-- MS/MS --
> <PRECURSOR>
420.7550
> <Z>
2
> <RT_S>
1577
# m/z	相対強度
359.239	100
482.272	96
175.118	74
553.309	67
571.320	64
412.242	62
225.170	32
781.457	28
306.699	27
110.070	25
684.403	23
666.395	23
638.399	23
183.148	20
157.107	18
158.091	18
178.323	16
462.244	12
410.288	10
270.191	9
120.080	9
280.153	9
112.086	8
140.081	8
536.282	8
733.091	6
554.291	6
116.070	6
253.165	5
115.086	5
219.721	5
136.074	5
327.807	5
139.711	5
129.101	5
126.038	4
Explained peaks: y1 +R = 175.118 | y3 +AI = 359.239 | y5 +PD = 571.320 | y6 +I = 684.403 | b2 +RI = 270.191 | b4 +PD = 482.272 | b5 +A = 553.309 | b6 +I = 666.395 | y1-H2O = 157.107 | y1-NH3 = 158.091 | y5-NH3 = 554.291 | b2-NH3 = 253.165 | b5-NH3 = 536.282 | a6 = 638.399 | parent-NH3++ = 412.242 | imm R-NH3 = 112.086
Assignment: RIPDAIR, probability 0.60 or RLPDAIR, probability 0.35
Precursor neutral mass: 839.495 Da

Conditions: The study covers Yarrowia lipolytica and Rhodotorula toruloides. The sample: strain: IFO0880; material: cells; method: label-free data-dependent acquisition, Orbitrap Fusion Lumos. Digestion of the proteins employed trypsin. The peptide ions were fragmented by HCD.